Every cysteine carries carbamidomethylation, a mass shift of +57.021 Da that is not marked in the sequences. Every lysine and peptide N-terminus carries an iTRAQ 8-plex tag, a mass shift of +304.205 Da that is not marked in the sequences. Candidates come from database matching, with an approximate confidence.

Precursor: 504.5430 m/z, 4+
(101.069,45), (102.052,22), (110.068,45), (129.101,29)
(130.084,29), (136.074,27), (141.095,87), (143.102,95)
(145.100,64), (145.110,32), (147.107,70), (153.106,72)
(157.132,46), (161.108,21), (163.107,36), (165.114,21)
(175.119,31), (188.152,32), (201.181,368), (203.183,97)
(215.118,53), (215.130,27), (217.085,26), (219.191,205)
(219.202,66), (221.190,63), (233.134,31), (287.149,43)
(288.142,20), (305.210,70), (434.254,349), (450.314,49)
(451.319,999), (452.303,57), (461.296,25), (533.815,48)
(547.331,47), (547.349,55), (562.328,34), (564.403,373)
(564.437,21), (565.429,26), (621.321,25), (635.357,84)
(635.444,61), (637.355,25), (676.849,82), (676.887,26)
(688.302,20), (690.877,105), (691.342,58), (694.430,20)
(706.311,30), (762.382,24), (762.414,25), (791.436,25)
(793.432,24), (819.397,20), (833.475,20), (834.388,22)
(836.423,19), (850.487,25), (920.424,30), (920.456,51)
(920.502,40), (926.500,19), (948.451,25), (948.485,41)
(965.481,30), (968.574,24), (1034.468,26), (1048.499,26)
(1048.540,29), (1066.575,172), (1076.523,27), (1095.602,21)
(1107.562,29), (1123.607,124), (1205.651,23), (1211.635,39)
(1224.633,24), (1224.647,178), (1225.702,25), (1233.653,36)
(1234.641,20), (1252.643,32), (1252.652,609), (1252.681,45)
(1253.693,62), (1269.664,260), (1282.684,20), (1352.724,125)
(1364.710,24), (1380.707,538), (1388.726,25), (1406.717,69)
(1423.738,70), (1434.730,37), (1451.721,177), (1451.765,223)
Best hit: EIFRTDGEQALK
P(correct): 50%
Alternative assignments: ELFRTDGEQALK, 50%
Peak labels, taking the likeliest candidate: b1 at 434.254 | y1 at 451.319 | b2 at 547.331 | y2 at 564.403 | y3 at 635.444 | y11++ at 791.436 | b4-NH3 at 833.475 | b6 at 1066.575 | b7 at 1123.607 | a8 at 1224.647 | b8-H2O at 1234.641 | b8 at 1252.643 | b9 at 1380.707 | b10-NH3 at 1434.730 | b10 at 1451.765

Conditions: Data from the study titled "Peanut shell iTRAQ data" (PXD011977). The sample derives from Arachis hypogaea. The sample: run type: fraction series; material: shell; extract: high-pH reversed-phase peptide fraction; itraq channels: mixed treatment conditions. The digestion used trypsin. Data acquired on TripleTOF 5600.